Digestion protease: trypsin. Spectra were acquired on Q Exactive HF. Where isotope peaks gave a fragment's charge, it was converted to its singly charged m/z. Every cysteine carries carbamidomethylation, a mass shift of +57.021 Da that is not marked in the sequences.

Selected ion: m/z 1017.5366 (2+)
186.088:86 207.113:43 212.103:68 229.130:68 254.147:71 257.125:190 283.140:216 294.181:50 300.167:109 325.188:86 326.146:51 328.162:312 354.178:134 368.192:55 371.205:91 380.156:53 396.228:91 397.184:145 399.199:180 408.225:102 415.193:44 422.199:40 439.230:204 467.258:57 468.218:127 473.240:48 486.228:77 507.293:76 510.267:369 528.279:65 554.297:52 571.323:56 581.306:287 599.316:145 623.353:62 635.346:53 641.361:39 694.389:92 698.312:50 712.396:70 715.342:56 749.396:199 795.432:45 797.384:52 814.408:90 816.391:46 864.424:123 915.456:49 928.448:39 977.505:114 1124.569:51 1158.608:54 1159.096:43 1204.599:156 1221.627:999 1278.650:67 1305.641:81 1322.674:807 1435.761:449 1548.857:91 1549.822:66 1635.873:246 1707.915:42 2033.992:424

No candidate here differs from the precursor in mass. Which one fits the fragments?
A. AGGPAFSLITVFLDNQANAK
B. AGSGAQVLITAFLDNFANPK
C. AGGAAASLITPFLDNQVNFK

C.

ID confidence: secure
What each peak is:
186.088: b3
229.130: a4
257.125: b4
294.181: y2
300.167: a5
328.162: b5
371.205: a6
399.199: b6
408.225: y3
468.218: b7-H2O
473.240: internal PFLD
486.228: b7
507.293: y4
571.323: a8
581.306: b8-H2O
599.316: b8
635.346: y5
694.389: b9-H2O
712.396: b9
715.342: internal PFLDNQ
749.396: y6
795.432: b10-H2O
864.424: y7
977.505: y8
1124.569: y9
1204.599: y10-NH3
1221.627: y10
1305.641: y11-NH3
1322.674: y11
1435.761: y12
1548.857: y13
1635.873: y14